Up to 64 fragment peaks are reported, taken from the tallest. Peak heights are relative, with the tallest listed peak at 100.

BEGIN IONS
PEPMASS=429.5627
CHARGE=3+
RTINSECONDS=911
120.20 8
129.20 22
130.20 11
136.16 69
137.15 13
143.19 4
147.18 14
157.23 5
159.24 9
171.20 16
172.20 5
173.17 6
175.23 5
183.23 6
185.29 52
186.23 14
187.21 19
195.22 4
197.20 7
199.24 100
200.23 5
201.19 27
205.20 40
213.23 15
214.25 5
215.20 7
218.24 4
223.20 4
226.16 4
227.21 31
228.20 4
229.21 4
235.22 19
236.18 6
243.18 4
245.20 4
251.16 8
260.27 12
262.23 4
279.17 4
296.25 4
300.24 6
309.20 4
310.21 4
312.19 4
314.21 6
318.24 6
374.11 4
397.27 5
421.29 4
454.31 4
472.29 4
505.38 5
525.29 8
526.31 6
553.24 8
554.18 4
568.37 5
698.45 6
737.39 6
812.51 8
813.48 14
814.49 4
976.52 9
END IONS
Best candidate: LVVYDENGHLK [99%]
Modifications: none
Calculated monoisotopic mass: 1285.6667 Da
Mass error: -0.3 ppm
Matched intensity: 43%
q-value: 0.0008
Species: Apis mellifera
Termini: one end was not made by the enzyme
Residues the ladder does not order: L1-V2, D5-E6
Assignments:
- y1 +K, 147.18
- y2 +L, 260.27
- y3 +H, 397.27
- y3^2, 199.24
- y4 +G, 454.31
- y5 +N, 568.37
- y7 +DE, 812.51
- b2 +LV, 213.23
- b3 +V, 312.19
- y1-H2O, 129.20
- y2-NH3, 243.18
- b2-H2O, 195.22
- a2, 185.29
- imm Y, 136.16

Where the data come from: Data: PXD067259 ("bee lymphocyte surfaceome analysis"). The material is from Apis mellifera. The study maps the cell surface proteome (surfaceome) of honey bee hemocytes to catalogue proteins that mediate immune cell interactions. Hemocytes were shaved with trypsin to release surface peptides, which were analysed by shotgun proteomics alongside transcriptomics. For digestion, trypsin was used. Spectra were recorded on Orbitrap Exploris 240 using HCD fragmentation. MS2 resolution: low (0.5 m/z tolerance).